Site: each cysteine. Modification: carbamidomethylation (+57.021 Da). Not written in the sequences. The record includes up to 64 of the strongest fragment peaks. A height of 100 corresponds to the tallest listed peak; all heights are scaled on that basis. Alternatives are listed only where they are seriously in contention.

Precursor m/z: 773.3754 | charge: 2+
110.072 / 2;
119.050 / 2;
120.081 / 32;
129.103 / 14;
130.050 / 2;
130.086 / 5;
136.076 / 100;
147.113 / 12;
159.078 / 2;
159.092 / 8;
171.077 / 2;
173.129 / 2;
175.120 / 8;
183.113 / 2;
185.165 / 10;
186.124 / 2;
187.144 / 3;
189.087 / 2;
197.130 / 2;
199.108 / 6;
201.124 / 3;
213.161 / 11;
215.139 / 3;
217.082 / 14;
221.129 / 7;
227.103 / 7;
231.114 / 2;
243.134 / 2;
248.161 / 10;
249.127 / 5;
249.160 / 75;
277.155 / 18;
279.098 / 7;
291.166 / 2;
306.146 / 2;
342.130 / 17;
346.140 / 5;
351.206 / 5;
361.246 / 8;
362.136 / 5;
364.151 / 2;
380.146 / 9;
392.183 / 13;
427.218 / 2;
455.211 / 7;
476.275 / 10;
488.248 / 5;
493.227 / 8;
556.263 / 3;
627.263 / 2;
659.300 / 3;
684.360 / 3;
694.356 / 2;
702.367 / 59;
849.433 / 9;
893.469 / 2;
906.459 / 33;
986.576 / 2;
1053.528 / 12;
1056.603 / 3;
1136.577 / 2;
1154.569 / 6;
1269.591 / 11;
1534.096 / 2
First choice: LYDTFGFPEDLTK
Match probability: 99%
Formula: C73H104N14O23 | Bond coverage: 10 of 12 | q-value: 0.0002 | Source protein: Alanine--tRNA ligase (ALA1, A0A8S8ZG11) | Residues: 561-573 | Protein's organism: Sordaria macrospora
Labelled peaks:
imm. F: 120.08
y1-H2O: 129.10
y1-NH3: 130.09
imm. Y: 136.08
y1: 147.11
int(LT-CO): 187.14
int(DT-CO): 189.09
int(LT-H2O): 197.13
int(PE-CO): 199.11
int(LT): 215.14
int(DT): 217.08
int(PE): 227.10
y2: 248.16
a2: 249.16
b2: 277.16
int(YD): 279.10
int(TFG): 306.15
int(PED): 342.13
int(DTF-H2O): 346.14
y3: 361.25
int(YDT-H2O): 362.14
int(DTF): 364.15
int(YDT): 380.15
b3: 392.18
y4: 476.28
b4: 493.23
int(PEDLT): 556.26
y6-H2O: 684.36
y6: 702.37
y7: 849.43
y8: 906.46
y9: 1053.53
y10-H2O: 1136.58
y10: 1154.57
y11: 1269.59

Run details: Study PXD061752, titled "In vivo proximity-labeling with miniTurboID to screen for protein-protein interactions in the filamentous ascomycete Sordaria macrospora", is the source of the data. Organism: Sordaria macrospora. Conditions of this sample: material: mycelium, biotin affinity-enriched proteins; medium: Biomalt maize medium. Digestion was done with trypsin. Spectra were acquired on Q Exactive HF. Note that fragments of known charge are reported as if singly charged.